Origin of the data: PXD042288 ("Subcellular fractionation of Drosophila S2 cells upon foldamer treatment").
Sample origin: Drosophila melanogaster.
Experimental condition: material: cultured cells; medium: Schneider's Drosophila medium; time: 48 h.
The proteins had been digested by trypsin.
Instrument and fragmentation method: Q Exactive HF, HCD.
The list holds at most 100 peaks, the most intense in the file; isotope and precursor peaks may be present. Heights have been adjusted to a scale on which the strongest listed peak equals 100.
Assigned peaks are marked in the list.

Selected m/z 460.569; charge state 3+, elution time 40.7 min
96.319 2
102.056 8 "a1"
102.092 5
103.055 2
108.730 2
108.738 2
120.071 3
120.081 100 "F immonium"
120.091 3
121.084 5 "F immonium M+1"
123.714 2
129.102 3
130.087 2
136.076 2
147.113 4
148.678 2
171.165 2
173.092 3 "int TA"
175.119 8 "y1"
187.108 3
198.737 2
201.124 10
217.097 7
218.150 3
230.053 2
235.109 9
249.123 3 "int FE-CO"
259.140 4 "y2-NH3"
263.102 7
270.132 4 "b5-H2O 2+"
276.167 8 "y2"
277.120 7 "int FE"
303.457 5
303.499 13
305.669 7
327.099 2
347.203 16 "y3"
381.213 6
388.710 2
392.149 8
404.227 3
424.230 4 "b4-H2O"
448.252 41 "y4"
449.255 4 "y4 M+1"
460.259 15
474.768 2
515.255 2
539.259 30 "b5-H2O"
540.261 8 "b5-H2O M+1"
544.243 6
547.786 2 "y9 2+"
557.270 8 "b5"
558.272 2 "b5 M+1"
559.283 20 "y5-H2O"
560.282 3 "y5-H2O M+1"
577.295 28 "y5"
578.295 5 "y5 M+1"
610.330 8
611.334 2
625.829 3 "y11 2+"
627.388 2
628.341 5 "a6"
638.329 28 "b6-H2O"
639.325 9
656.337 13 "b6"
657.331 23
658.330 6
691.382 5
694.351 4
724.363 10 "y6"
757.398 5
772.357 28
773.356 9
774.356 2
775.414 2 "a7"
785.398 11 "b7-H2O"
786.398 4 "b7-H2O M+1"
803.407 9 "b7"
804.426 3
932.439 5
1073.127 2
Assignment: EGVRDVFETATR, probability 99%
PTMs: none
Molecular formula: C58H94N18O21
Share of listed intensity explained: 61%
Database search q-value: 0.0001
From protein: Ras-like GTP-binding protein Rho1 (Rho1, P48148)
Residues: 165-176
Species: Drosophila melanogaster
Precursor neutral mass: 1378.685 Da
Stretches of unproven order: G2-V3, R4-D5